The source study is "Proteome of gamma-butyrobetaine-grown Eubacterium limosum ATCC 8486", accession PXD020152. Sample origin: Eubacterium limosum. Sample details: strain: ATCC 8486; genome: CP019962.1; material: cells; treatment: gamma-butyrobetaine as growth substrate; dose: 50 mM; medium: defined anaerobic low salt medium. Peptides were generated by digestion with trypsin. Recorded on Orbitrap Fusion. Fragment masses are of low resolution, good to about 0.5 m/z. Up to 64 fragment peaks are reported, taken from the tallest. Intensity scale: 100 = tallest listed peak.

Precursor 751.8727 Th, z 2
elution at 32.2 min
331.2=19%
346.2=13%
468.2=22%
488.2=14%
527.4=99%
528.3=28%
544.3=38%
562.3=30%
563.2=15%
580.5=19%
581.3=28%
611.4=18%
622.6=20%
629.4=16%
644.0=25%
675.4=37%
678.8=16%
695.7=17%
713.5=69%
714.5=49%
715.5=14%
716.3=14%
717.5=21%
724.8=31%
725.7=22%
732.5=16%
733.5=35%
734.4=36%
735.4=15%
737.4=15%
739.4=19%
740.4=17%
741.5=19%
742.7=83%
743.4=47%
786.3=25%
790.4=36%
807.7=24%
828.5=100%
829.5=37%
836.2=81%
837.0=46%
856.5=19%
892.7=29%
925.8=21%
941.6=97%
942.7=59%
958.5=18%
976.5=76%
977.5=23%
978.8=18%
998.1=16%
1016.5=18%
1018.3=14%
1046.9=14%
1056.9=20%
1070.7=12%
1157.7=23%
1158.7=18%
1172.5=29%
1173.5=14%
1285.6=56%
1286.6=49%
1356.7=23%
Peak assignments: y3 at 331.2; b3 at 346.2; y5 at 527.4; y5 13C at 528.3; b5-H2O at 544.3; b5 at 562.3; y11(2+) at 644.0; b6 at 675.4; y6 at 713.5; prec-H2O(2+) at 742.7; b7 at 790.4; y7 at 828.5; y7 13C at 829.5; y8 at 941.6; y8 13C at 942.7; b8-H2O at 958.5; b8 at 976.5; b8 13C at 977.5; y9 at 1070.7; y10 at 1157.7; y10 13C at 1158.7; b10 at 1172.5; b10 13C at 1173.5; b11 at 1285.6; b12 at 1356.7
Top hit: SEESELDWPVLAK
ID confidence: 0.99
Competing matches: none found
PTMs: none
Chemical formula: C67H103N15O24
Precursor mass error: +0.5 ppm
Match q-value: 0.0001
Measured neutral mass: 1501.731 Da